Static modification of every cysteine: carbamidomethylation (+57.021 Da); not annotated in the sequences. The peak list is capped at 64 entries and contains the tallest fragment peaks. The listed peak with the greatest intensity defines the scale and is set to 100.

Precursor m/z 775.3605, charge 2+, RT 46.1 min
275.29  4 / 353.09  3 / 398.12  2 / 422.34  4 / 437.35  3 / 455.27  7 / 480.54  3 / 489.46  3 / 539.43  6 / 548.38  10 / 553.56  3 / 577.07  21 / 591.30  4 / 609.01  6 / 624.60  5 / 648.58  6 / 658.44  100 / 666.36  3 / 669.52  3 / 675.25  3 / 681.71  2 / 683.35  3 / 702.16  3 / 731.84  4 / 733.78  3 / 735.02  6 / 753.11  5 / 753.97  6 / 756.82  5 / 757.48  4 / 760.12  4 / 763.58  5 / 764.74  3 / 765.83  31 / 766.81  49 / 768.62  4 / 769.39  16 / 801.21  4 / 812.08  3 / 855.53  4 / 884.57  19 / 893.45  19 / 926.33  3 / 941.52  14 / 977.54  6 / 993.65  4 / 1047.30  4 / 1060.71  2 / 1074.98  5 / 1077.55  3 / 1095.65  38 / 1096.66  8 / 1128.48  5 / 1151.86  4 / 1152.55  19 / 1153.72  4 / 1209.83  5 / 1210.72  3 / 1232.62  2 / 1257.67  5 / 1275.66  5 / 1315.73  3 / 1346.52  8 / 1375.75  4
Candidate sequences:
1. SFYGPGGPYAMFAGK	confident, 99%
Cleavages seen: 10 of 14
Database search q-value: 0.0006
Neutral mass: 1548.706 Da
Order not shown by the fragments: S1-F2, P5-G6, A10-M11, G14-K15
Fragment annotation: 658.44 [y13^2] | 766.81 [precursor-H2O^2] | 1095.65 [y11] | 577.07 [y12^2] | 1152.55 [y12] | 884.57 [y8] | 769.39 [y7-H2O] | 941.52 [y9] | 548.38 [y11^2] | 1096.66 [y11 isotope] | 1346.52 [b13] | 455.27 [b4] | 1275.66 [b12] | 1257.67 [b12-H2O] | 763.58 [b8] | 1128.48 [b11] | 1153.72 [y12 isotope] | 591.30 [b6-H2O] | 275.29 [y3] | 422.34 [y4] | 437.35 [b4-H2O] | 666.36 [b7] | 1315.73 [y13] | 926.33 [b9] | 398.12 [b3]

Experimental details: Conditions of this sample: organism: Glycine max. Enzymatic digestion was performed using trypsin. The mass spectrometer used for acquisition was LTQ Orbitrap. MS2 resolution: low (0.5 m/z tolerance).